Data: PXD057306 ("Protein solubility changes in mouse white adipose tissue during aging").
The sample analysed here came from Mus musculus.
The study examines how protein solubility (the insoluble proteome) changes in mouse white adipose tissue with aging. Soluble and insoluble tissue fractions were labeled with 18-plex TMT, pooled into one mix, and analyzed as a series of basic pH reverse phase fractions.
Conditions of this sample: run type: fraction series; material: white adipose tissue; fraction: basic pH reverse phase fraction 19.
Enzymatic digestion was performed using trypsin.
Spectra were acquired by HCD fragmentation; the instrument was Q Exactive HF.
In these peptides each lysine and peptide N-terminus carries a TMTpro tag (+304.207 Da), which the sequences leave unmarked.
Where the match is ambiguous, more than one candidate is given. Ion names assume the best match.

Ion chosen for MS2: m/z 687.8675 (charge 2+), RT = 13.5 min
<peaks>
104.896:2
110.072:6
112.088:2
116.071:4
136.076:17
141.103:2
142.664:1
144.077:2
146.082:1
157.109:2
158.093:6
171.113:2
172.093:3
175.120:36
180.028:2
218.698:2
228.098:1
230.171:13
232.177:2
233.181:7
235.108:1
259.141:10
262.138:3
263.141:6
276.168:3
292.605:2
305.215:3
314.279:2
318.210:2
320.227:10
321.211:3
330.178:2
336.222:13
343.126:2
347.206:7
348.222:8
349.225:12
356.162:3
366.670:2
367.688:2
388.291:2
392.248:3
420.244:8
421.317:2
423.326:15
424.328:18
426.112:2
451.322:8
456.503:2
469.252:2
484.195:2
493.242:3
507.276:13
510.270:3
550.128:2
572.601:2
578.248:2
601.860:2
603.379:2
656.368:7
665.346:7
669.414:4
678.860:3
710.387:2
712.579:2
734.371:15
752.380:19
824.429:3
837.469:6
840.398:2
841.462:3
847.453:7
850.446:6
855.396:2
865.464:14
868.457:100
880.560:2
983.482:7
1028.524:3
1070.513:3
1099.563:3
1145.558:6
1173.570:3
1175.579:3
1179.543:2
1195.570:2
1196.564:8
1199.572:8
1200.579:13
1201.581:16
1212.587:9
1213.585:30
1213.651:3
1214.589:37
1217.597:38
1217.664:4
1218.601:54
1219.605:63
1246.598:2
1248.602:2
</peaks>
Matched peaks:
175.12	y1
276.17	y2
347.21	y3
510.27	y4
710.39	y6
868.46	y8
983.48	y9
392.25	b1
507.28	b2
665.35	b4
752.38	b5
865.46	b6
1028.52	b7
1099.56	b8
157.11	y1-H2O
158.09	y1-NH3
259.14	y2-NH3
330.18	y3-NH3
493.24	y4-NH3
850.45	y8-H2O
734.37	b5-H2O
847.45	b6-H2O
837.47	a6
678.86	parent-H2O 2+
112.09	immonium R-NH3
136.08	immonium Y
305.22	whole tag
Leading candidate: SDGTSLYATR
Confidence in the match: almost certain
Also possible: none found
Mods: only the fixed ones | Precursor error: +6.8 ppm | Share of listed intensity explained: 37% | Backbone bonds with an ion: 8 of 9 | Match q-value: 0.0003 | Protein match: Probable arginine--tRNA ligase, mitochondrial (Rars2, Q3U186) | Residues: 316-325